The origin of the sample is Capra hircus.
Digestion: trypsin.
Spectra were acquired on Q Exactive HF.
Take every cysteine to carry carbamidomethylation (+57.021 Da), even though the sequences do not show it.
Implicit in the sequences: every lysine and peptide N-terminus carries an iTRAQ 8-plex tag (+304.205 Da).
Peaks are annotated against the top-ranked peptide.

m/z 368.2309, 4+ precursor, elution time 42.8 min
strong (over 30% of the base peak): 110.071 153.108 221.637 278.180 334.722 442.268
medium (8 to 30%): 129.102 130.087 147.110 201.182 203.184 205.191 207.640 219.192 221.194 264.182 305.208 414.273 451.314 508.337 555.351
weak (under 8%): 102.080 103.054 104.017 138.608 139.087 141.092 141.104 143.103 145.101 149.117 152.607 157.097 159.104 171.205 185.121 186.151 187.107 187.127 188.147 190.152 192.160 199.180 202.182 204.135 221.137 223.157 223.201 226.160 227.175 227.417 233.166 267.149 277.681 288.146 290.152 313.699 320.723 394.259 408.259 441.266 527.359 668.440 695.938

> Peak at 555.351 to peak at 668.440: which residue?
For a gap of 113.089, the match is leucine or isoleucine (L/I), with residue mass 113.084.

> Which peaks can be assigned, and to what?
451.31 -> y1 +K; 226.16 -> y1++; 508.34 -> y2 +G; 442.27 -> b1 +H; 221.64 -> b1++; 555.35 -> b2 +I; 278.18 -> b2++; 668.44 -> b3 +L; 334.72 -> b3++; 408.26 -> b4++ +F; 414.27 -> a1; 527.36 -> a2; 199.18 -> internal-IL-CO; 227.18 -> internal-IL; 110.07 -> immonium H; 305.21 -> cleaved tag

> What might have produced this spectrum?
HILFFGK (high, 95%)

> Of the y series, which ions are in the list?
y1 and y2.

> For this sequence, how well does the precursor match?
Taking 368.2327 as the calculated m/z, the error equals -4.8 ppm.